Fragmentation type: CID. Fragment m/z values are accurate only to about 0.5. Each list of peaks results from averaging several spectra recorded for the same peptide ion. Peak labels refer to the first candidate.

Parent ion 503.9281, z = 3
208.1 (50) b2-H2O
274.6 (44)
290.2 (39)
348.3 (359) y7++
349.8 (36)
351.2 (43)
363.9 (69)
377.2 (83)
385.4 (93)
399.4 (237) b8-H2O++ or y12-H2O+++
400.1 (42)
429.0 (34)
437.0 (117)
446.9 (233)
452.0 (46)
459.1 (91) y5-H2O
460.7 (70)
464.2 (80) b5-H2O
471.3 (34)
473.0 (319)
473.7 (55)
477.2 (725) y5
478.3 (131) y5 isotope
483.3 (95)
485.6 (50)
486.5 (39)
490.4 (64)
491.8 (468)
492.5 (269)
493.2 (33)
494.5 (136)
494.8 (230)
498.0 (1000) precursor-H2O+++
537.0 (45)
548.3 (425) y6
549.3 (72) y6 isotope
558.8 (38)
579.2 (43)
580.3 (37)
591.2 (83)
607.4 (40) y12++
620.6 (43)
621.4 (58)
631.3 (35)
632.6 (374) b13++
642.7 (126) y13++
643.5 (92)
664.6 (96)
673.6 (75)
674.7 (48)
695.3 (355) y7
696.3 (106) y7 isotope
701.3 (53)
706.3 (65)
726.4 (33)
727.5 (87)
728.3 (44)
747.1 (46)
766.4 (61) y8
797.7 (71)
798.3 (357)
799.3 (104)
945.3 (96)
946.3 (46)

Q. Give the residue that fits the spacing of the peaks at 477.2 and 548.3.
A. Spacing 71.1 -> alanine (A), residue mass 71.0.

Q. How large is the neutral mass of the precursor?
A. 1508.762 Da. Working: subtract the proton mass 1.00728 from the m/z, then multiply by 3.

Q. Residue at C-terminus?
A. Lysine, K.

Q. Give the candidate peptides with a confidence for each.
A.
1. QPAGKDFAFAGSSVK: firm, 99%

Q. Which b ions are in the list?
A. b13.